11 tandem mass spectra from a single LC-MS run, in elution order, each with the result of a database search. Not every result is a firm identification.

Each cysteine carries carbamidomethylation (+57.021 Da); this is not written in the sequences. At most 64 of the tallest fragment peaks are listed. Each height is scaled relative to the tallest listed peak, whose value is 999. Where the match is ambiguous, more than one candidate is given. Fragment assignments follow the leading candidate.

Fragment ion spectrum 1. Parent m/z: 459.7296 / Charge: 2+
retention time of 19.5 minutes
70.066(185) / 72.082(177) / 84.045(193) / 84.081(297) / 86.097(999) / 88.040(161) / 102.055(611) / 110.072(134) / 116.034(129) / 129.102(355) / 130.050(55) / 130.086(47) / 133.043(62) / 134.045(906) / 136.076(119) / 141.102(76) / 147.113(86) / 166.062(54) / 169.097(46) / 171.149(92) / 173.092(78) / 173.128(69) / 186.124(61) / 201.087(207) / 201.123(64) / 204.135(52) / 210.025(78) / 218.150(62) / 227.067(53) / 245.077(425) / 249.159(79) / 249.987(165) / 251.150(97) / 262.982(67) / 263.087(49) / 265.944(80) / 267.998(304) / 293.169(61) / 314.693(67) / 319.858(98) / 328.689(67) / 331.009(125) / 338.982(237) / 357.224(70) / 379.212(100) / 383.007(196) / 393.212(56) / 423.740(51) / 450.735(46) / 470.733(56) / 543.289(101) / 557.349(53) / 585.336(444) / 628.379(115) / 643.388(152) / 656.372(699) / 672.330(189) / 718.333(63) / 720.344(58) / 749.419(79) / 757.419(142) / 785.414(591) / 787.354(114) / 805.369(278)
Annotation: [(134.045, "y1"), (263.087, "y2"), (718.333, "y6"), (805.369, "y7"), (201.123, "b2"), (357.224, "b3"), (585.336, "b5"), (293.169, "b5(2+)"), (656.372, "b6"), (328.689, "b6(2+)"), (785.414, "b7"), (393.212, "b7(2+)"), (116.034, "y1-H2O"), (245.077, "y2-H2O"), (787.354, "y7-H2O"), (173.128, "a2"), (628.379, "a6"), (757.419, "a7"), (173.092, "internal EA-CO"), (201.087, "internal EA"), (72.082, "imm(V)"), (84.045, "imm(E-H2O)"), (86.097, "imm(L/I)"), (88.040, "imm(D)"), (102.055, "imm(E)")]
Candidates, best first: {"ISRVEAED": "very strong, 98%"}
Matched intensity: 61%
Cleavages seen: 6 of 7
Measured neutral mass: 917.445 Da

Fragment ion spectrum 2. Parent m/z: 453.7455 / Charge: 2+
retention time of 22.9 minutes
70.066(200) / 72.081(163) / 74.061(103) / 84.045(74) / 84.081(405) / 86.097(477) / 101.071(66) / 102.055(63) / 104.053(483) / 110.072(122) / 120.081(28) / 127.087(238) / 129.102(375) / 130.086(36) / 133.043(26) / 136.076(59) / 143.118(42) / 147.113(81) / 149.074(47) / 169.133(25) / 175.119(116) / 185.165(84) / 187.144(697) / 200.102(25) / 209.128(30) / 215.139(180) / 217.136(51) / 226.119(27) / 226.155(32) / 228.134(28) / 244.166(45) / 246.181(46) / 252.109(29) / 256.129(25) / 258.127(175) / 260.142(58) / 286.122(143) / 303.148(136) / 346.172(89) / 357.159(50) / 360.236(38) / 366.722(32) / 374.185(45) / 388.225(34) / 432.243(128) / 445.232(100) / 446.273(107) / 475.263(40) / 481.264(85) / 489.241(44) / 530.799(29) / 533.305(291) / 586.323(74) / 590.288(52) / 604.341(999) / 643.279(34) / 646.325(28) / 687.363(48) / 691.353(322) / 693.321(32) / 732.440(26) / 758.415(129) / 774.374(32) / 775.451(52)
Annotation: [(175.119, "y1"), (446.273, "y4"), (533.305, "y5"), (604.341, "y6"), (388.225, "y7(2+)"), (303.148, "b2"), (374.185, "b3"), (758.415, "y7-NH3"), (286.122, "b2-NH3"), (357.159, "b3-NH3"), (445.232, "parent-NH3(2+)"), (187.144, "internal TL-CO"), (215.139, "internal TL"), (74.061, "imm(T)"), (86.097, "imm(L/I)"), (104.053, "imm(M)")]
Candidates, best first: {"MK(carb)ASGTLR": "strong, 85%"}
Matched intensity: 51%
Cleavages seen: 5 of 7
Measured neutral mass: 905.476 Da

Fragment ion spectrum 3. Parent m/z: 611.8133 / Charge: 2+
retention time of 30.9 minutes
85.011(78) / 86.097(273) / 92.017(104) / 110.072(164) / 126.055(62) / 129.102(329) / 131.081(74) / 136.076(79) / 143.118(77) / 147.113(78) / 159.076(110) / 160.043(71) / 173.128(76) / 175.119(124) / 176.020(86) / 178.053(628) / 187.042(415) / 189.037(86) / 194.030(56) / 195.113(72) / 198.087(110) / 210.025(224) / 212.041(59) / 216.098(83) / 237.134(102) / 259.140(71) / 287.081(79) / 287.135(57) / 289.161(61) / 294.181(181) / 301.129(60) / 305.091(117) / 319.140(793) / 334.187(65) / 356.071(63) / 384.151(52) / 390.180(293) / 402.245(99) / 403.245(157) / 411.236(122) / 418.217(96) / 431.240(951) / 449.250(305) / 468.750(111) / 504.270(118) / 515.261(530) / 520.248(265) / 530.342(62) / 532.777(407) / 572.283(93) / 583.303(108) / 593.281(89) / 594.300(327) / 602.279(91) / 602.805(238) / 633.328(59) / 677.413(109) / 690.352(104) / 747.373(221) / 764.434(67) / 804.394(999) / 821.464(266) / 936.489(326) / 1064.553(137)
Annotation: [(175.119, "y1"), (289.161, "y2"), (402.245, "y3"), (530.342, "y4"), (677.413, "y5"), (764.434, "y6"), (821.464, "y7"), (411.236, "y7(2+)"), (936.489, "y8"), (468.750, "y8(2+)"), (504.270, "y9(2+)"), (1064.553, "y10"), (532.777, "y10(2+)"), (583.303, "y11(2+)"), (159.076, "b2"), (216.098, "b3"), (287.135, "b4"), (198.087, "b3-H2O"), (384.151, "b5-H2O"), (131.081, "a2"), (259.140, "a4"), (602.805, "parent-H2O(2+)"), (86.097, "imm(L/I)")]
Candidates, best first: {"GTGAN(deam)GSFKLNR": "very strong, 99%"}
Matched intensity: 27%
Cleavages seen: 11 of 11
Measured neutral mass: 1221.612 Da

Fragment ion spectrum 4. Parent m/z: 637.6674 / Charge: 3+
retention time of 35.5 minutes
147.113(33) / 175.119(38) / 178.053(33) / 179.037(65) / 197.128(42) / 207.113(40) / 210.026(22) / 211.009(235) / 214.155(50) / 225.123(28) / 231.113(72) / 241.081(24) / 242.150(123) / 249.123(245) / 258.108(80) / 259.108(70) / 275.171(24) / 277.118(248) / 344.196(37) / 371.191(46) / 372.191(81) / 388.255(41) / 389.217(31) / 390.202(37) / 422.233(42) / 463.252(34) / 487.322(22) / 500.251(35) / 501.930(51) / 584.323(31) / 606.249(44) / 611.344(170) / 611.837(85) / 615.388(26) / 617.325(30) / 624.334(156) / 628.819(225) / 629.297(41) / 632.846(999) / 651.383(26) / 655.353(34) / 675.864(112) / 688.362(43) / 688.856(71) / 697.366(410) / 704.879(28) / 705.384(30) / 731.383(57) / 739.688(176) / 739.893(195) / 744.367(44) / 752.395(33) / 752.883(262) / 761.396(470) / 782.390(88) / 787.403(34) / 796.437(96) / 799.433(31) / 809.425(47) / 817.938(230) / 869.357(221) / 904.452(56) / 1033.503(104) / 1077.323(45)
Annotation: [(175.119, "y1"), (655.353, "y6"), (463.252, "y8(2+)"), (584.323, "y10(2+)"), (632.846, "y11(2+)"), (697.366, "y12(2+)"), (761.396, "y13(2+)"), (817.938, "y14(2+)"), (277.118, "b2"), (390.202, "b3"), (628.819, "b10(2+)"), (624.334, "y11-NH3(2+)"), (688.362, "y12-H2O(2+)"), (688.856, "y12-NH3(2+)"), (752.395, "y13-H2O(2+)"), (752.883, "y13-NH3(2+)"), (259.108, "b2-H2O"), (372.191, "b3-H2O"), (500.251, "b4-H2O"), (629.297, "b5-H2O"), (249.123, "a2"), (214.155, "internal IQ-CO"), (242.150, "internal IQ"), (258.108, "internal QE"), (371.191, "internal IQE"), (389.217, "internal FIQ")]
Candidates, best first: {"EFIQEPAK(carb)NRPGPQTR": "strong, 85%"}
Matched intensity: 62%
Cleavages seen: 8 of 15
Measured neutral mass: 1909.980 Da

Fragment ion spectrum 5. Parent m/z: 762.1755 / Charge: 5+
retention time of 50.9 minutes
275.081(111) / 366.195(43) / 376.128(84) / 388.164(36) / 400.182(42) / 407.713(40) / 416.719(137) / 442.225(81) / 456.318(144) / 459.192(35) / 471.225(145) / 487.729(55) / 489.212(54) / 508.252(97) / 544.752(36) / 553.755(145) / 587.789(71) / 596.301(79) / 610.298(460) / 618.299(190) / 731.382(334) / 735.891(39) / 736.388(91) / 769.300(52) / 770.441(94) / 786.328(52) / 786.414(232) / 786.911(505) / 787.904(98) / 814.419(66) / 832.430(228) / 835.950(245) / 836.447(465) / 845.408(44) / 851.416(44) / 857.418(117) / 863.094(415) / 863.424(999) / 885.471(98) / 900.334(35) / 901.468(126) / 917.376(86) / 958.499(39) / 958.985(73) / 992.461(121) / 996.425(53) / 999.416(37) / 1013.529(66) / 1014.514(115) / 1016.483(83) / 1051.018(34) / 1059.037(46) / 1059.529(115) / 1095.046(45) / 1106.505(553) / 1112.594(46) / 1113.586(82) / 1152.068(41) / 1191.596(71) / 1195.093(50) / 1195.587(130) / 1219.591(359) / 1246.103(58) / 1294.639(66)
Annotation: [(456.318, "y4"), (770.441, "y7"), (885.471, "y8"), (1014.514, "y9"), (1113.586, "y10"), (736.388, "y13(2+)"), (786.911, "y14(2+)"), (836.447, "y15(2+)"), (958.985, "y17(2+)"), (1059.529, "y19(2+)"), (1095.046, "y20(2+)"), (1152.068, "y21(2+)"), (1195.587, "y22(2+)"), (1246.103, "y23(2+)"), (1294.639, "y24(2+)"), (863.424, "y24(3+)"), (471.225, "b4"), (618.299, "b5"), (731.382, "b6"), (366.195, "b6(2+)"), (832.430, "b7"), (416.719, "b7(2+)"), (992.461, "b8"), (1106.505, "b9"), (553.755, "b9(2+)"), (1219.591, "b10"), (610.298, "b10(2+)"), (845.408, "b15(2+)"), (1051.018, "y19-NH3(2+)"), (814.419, "b7-H2O"), (407.713, "b7-H2O(2+)"), (487.729, "b8-H2O(2+)"), (544.752, "b9-H2O(2+)"), (1191.596, "a10"), (275.081, "internal CN"), (376.128, "internal TCN"), (388.164, "internal CNI"), (400.182, "internal PTSN"), (489.212, "internal LTCN")]
Candidates, best first: {"RNAEFLTCNIPTSNASNNMVTTEKVEN(deam)GQEPVIK": "weak, 50%", "RNAEFLTCNIPTSNASNN(deam)MVTTEKVENGQEPVIK": "very weak, 30%", "RNAEFLTCNIPTSNASN(deam)NMVTTEKVENGQEPVIK": "very weak, 5%"}
Measured neutral mass: 3805.841 Da

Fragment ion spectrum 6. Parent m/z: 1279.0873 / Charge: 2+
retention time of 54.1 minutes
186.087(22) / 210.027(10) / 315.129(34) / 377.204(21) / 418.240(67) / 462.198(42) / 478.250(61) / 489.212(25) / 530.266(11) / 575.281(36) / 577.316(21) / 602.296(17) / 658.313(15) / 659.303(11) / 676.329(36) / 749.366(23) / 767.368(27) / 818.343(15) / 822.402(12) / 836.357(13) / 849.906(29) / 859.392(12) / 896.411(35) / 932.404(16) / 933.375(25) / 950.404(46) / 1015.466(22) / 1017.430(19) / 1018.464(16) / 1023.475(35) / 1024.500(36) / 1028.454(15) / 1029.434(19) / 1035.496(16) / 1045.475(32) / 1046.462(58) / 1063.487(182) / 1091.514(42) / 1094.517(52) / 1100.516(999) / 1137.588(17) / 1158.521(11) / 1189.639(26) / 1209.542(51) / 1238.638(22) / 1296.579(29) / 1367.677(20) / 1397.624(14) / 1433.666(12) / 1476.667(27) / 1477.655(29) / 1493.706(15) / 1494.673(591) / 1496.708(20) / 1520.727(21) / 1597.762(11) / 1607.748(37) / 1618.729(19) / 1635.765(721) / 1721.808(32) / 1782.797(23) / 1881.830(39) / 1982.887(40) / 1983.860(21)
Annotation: [(377.204, "y3"), (478.250, "y4"), (577.316, "y5"), (822.402, "y7"), (1023.475, "y9"), (1094.517, "y10"), (1209.542, "y11"), (1296.579, "y12"), (1397.624, "y13"), (1494.673, "y14"), (1607.748, "y15"), (1721.808, "y16"), (1881.830, "y17"), (1982.887, "y18"), (186.087, "b2"), (315.129, "b3"), (462.198, "b4"), (575.281, "b5"), (676.329, "b6"), (836.357, "b7"), (950.404, "b8"), (1063.487, "b9"), (1476.667, "y14-H2O"), (1477.655, "y14-NH3"), (658.313, "b6-H2O"), (659.303, "b6-NH3"), (818.343, "b7-H2O"), (933.375, "b8-NH3"), (1045.475, "b9-H2O"), (1046.462, "b9-NH3"), (1035.496, "a9"), (489.212, "internal LTCN")]
Candidates, best first: {"NAEFLTCNIPTSN(deam)ASNNMVTTEK": "very strong, 99%"}
Matched intensity: 42%
Cleavages seen: 17 of 22
Measured neutral mass: 2556.160 Da

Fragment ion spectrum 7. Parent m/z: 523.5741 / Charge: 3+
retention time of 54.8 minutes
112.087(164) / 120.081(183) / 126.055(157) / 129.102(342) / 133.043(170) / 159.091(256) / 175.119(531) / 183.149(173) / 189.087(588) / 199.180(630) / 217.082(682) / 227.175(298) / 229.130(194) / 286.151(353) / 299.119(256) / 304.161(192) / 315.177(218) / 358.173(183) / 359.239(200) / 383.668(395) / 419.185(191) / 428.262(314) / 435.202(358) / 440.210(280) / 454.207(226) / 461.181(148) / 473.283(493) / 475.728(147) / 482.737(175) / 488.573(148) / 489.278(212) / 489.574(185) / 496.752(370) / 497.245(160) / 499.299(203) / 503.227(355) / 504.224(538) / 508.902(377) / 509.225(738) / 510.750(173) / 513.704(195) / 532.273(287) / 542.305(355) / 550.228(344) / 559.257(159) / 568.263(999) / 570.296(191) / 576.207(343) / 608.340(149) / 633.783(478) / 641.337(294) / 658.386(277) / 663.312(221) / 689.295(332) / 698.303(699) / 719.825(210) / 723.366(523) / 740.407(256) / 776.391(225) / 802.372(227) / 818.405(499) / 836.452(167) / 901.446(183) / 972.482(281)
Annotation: no ion series assigned
Candidates, best first: unassigned
Measured neutral mass: 1567.700 Da

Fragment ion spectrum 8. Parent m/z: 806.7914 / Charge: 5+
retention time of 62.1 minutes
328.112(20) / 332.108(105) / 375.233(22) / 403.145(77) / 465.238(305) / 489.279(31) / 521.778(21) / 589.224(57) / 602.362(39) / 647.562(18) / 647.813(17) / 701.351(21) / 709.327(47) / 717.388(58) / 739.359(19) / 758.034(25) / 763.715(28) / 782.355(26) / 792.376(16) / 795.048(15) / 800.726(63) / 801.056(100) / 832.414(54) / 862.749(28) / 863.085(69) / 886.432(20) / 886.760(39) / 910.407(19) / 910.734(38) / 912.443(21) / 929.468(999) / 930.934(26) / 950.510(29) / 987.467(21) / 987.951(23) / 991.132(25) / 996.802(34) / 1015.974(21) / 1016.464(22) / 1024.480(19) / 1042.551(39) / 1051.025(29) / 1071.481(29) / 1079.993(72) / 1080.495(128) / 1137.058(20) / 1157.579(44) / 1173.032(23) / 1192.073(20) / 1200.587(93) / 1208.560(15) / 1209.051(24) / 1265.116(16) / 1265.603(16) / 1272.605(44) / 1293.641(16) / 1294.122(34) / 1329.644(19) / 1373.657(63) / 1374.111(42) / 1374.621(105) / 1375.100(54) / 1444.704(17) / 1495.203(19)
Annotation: [(375.233, "y3"), (489.279, "y4"), (602.362, "y5"), (717.388, "y6"), (832.414, "y7"), (929.468, "y8"), (465.238, "y8(2+)"), (1042.551, "y9"), (521.778, "y9(2+)"), (1157.579, "y10"), (1272.605, "y11"), (1373.657, "y12"), (1444.704, "y13"), (950.510, "b8"), (1051.025, "b19(2+)"), (758.034, "b21(3+)"), (1200.587, "b22(2+)"), (800.726, "b22(3+)"), (862.749, "b23(3+)"), (886.432, "b24(3+)"), (996.802, "b27(3+)"), (912.443, "y8-NH3"), (1192.073, "b22-NH3(2+)"), (328.112, "internal PDD"), (332.108, "internal TDD"), (403.145, "internal ATDD"), (709.327, "internal PPVHYN(deam)"), (801.056, "b22(3+) M+1"), (863.085, "b23(3+) M+1"), (886.760, "b24(3+) M+1")]
Candidates, best first: {"LKPPVHYN(deam)GPSKAGYVDFENGQWATDDIPDDLNSIR": "moderate, 80%"}
Measured neutral mass: 4028.921 Da

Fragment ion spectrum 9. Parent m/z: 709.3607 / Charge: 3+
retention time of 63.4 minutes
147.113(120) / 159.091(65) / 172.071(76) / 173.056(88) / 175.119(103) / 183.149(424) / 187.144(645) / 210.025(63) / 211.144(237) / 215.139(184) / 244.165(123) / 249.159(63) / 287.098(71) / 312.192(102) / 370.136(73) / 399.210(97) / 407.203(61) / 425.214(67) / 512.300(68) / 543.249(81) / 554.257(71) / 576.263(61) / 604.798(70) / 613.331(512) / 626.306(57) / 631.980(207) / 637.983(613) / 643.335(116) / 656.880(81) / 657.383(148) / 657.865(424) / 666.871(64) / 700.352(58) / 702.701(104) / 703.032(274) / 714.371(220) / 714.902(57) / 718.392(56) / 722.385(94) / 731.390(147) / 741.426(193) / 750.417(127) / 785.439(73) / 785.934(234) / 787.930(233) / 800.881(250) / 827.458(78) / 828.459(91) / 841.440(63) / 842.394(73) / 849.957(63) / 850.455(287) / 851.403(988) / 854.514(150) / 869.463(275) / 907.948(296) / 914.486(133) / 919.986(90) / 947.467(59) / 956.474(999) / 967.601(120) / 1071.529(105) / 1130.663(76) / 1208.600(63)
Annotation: [(175.119, "y1"), (399.210, "y3"), (643.335, "y5"), (714.371, "y6"), (827.458, "y7"), (1071.529, "y9"), (604.798, "y10(2+)"), (800.881, "y14(2+)"), (851.403, "y15(2+)"), (956.474, "y17(2+)"), (637.983, "y17(3+)"), (215.139, "b2"), (312.192, "b3"), (907.948, "b17(2+)"), (626.306, "y5-NH3"), (842.394, "y15-H2O(2+)"), (947.467, "y17-H2O(2+)"), (187.144, "a2"), (183.149, "internal LP-CO"), (211.144, "internal LP")]
Candidates, best first: {"TLPLTGSTFHDQ(deam)IAMLSHR": "strong, 95%"}
Matched intensity: 50%
Cleavages seen: 12 of 18
Measured neutral mass: 2125.060 Da

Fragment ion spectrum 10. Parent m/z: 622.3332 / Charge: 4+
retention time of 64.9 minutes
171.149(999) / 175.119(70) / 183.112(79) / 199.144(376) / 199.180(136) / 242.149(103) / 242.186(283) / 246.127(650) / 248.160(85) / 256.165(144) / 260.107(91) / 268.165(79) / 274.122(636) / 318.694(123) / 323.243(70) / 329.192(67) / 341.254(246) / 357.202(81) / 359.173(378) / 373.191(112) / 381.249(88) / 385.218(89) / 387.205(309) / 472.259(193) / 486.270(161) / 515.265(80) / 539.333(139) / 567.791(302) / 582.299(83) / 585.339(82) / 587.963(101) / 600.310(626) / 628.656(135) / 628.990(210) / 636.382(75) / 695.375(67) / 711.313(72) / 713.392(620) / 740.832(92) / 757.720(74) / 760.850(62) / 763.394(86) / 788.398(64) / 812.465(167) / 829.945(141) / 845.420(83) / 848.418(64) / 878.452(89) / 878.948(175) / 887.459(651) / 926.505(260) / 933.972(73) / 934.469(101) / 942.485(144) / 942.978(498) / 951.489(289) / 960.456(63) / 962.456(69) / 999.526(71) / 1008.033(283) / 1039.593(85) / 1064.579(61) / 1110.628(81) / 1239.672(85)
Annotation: [(248.160, "y2"), (385.218, "y3"), (486.270, "y4"), (600.310, "y5"), (357.202, "y6(2+)"), (812.465, "y7"), (926.505, "y8"), (1039.593, "y9"), (1110.628, "y10"), (1239.672, "y11"), (829.945, "y15(2+)"), (951.489, "y17(2+)"), (1008.033, "y18(2+)"), (1064.579, "y19(2+)"), (763.394, "y20(3+)"), (199.144, "b2"), (359.173, "b3"), (472.259, "b4"), (585.339, "b5"), (713.392, "b6"), (887.459, "b16(2+)"), (582.299, "y5-H2O"), (695.375, "y6-H2O"), (942.485, "y17-H2O(2+)"), (942.978, "y17-NH3(2+)"), (999.526, "y18-NH3(2+)"), (878.452, "b16-H2O(2+)"), (878.948, "b16-NH3(2+)"), (171.149, "a2"), (242.149, "internal IQ"), (246.127, "internal CL-CO"), (260.107, "internal VC"), (274.122, "internal CL"), (373.191, "internal VCL"), (387.205, "internal CLI"), (515.265, "internal CLIQ")]
Candidates, best first: {"VVCLIQN(deam)GSFKEALNVINTHTK": "very strong, 98%"}
Matched intensity: 74%
Cleavages seen: 16 of 21
Measured neutral mass: 2485.304 Da

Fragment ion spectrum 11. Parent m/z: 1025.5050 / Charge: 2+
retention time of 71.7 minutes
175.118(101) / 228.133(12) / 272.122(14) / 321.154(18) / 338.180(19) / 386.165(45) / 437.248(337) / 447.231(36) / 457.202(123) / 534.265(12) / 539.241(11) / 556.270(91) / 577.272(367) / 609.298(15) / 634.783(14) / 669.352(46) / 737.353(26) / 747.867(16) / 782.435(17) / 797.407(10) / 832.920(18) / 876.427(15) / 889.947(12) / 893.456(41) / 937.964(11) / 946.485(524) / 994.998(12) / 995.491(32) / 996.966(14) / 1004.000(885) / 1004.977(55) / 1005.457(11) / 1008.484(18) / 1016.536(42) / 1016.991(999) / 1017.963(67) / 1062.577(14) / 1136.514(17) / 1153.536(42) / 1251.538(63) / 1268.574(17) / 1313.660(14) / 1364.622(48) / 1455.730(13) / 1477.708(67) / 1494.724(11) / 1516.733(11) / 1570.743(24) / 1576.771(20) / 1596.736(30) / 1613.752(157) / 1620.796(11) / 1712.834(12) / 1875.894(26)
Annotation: [(175.118, "y1"), (338.180, "y2"), (437.248, "y3"), (609.298, "y5"), (737.353, "y6"), (893.456, "y7"), (1153.536, "y9"), (577.272, "y9(2+)"), (1268.574, "y10"), (634.783, "y10(2+)"), (1494.724, "y12"), (747.867, "y12(2+)"), (797.407, "y13(2+)"), (832.920, "y14(2+)"), (889.947, "y15(2+)"), (946.485, "y16(2+)"), (272.122, "b2"), (386.165, "b3"), (457.202, "b4"), (556.270, "b5"), (669.352, "b6"), (782.435, "b7"), (1313.660, "b11"), (1613.752, "b14"), (1712.834, "b15"), (1875.894, "b16"), (321.154, "y2-NH3"), (534.265, "y4-H2O"), (876.427, "y7-NH3"), (1005.457, "y8-NH3"), (1136.514, "y9-NH3"), (1251.538, "y10-NH3"), (1364.622, "y11-NH3"), (1477.708, "y12-NH3"), (1576.771, "y13-NH3"), (937.964, "y16-NH3(2+)"), (539.241, "b5-NH3"), (1596.736, "b14-NH3"), (1016.991, "parent-NH3(2+)"), (228.133, "internal IN")]
Candidates, best first: {"(carb)-DINAVLIDMERQGDVYR": "strong, 85%"}
Matched intensity: 74%
Cleavages seen: 14 of 16
Measured neutral mass: 2048.995 Da

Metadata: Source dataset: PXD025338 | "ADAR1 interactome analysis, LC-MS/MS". Biological source: Homo sapiens. Sample details: strain: HEK-293T; material: cells. Proteins were subjected to digestion with trypsin. Fragment spectra were generated by HCD and measured on Q Exactive.